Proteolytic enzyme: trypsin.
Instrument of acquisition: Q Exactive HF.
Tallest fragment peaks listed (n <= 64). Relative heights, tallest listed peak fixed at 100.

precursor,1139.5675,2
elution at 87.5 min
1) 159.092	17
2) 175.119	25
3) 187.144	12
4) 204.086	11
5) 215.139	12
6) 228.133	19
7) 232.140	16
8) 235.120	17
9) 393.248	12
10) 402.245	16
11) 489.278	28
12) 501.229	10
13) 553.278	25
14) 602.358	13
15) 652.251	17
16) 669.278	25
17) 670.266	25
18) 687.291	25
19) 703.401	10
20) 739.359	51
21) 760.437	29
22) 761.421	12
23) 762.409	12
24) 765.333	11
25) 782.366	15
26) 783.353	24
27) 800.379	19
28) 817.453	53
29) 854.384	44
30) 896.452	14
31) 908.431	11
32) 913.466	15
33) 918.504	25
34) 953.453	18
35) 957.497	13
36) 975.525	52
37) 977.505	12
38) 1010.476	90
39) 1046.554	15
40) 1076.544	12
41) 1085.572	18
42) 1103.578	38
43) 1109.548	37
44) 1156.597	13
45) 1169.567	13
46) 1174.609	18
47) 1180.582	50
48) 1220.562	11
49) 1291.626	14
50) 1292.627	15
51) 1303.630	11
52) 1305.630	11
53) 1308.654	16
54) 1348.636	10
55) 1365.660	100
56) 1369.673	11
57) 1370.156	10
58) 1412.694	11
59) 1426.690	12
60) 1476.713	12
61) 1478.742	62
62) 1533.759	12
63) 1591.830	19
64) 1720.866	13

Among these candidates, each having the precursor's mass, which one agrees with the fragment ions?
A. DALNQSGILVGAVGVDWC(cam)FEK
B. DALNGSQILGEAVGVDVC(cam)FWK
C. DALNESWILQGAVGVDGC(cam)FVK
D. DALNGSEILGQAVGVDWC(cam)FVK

Option D, DALNGSEILGQAVGVDWC(cam)FVK. Totals of matched b and y ions: 0 for A, 8 for B, 2 for C and 17 for D.

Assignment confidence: very strong, 99%
What each peak is:
imm W 159.092
int. LN 228.133
y3 393.248
y4 553.278
b7-H2O 669.278
b7-NH3 670.266
b7 687.291
y5 739.359
b8-H2O 782.366
b8-NH3 783.353
b8 800.379
y6 854.384
b9 913.466
y7 953.453
y8 1010.476
y9 1109.548
b12 1169.567
y10 1180.582
y11-NH3 1291.626
y11-NH3 13C 1292.627
y11 1308.654
y12-NH3 1348.636
y12 1365.660
y13 1478.742
y14 1591.830
y15 1720.866